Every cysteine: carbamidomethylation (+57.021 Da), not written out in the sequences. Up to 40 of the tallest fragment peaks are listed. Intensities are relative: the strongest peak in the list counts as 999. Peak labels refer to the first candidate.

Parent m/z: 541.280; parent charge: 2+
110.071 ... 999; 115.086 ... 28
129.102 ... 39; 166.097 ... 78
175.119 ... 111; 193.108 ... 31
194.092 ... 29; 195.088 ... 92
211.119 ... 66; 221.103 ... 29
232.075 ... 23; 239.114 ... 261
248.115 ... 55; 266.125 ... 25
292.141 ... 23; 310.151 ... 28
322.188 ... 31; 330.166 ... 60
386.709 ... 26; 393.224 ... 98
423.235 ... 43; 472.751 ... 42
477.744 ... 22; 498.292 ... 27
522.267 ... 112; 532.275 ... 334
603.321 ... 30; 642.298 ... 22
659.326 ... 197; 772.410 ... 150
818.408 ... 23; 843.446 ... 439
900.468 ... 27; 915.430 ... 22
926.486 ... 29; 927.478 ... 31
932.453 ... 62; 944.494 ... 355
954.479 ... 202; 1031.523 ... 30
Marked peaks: 175.119 y1, 322.188 y2, 393.224 y3, 522.267 y4, 659.326 y5, 330.166 y5 2+, 772.410 y6, 386.709 y6 2+, 843.446 y7, 944.494 y8, 472.751 y8 2+, 239.114 b2, 310.151 b3, 423.235 b4, 642.298 y5-NH3, 926.486 y8-H2O, 221.103 b2-H2O, 292.141 b3-H2O, 211.119 a2, 532.275 precursor-H2O 2+, 110.071 immonium H
Call: HTALHEAFR (confidence 99%)
Cleavages seen: 8 of 8
Neutral mass: 1080.545 Da
Residues the ladder does not order: none

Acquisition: Proteins were digested with trypsin. Instrument: Orbitrap Exploris 480; fragmentation: HCD.